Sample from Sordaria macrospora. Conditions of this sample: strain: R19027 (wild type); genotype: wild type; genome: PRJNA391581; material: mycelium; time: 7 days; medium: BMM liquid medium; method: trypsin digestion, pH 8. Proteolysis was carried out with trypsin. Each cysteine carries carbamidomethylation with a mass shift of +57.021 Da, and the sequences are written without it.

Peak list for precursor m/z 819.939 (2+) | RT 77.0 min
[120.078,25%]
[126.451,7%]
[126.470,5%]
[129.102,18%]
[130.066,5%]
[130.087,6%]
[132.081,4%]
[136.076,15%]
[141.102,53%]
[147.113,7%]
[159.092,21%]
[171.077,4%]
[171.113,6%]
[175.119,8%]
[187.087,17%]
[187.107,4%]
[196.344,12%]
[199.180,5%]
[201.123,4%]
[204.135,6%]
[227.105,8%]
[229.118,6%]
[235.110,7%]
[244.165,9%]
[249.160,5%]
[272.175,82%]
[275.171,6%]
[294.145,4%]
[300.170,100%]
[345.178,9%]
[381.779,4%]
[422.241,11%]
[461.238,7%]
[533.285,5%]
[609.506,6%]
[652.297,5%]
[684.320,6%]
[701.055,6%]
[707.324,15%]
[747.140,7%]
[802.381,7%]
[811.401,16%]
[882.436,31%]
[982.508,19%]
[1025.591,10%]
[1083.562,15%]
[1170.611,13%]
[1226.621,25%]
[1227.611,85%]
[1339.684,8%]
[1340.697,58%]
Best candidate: IWIGSTVANFQFAGK
Certainty: very high
Could also be: n/a
Modified residues: none | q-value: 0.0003 | Protein: SMP-30/Gluconolactonase/LRE-like region domain-containing protein (SMACR_06848, A0A8S8ZPJ0) | Taxon: Sordaria macrospora | Observed mass: 1637.863 Da
Fragment annotation: b2 = 300.170; a2 = 272.175; y8 = 882.436; imm F = 120.078; y12 = 1226.621; imm W = 159.092; y1-H2O = 129.102; y7 = 811.401; y4 = 422.241; GSTV internal = 345.178; y13 = 1339.684; y1 = 147.113; y2 = 204.135; y1-NH3 = 130.087; IG internal = 171.113; y3 = 275.171; TV internal = 201.123; y2-NH3 = 187.107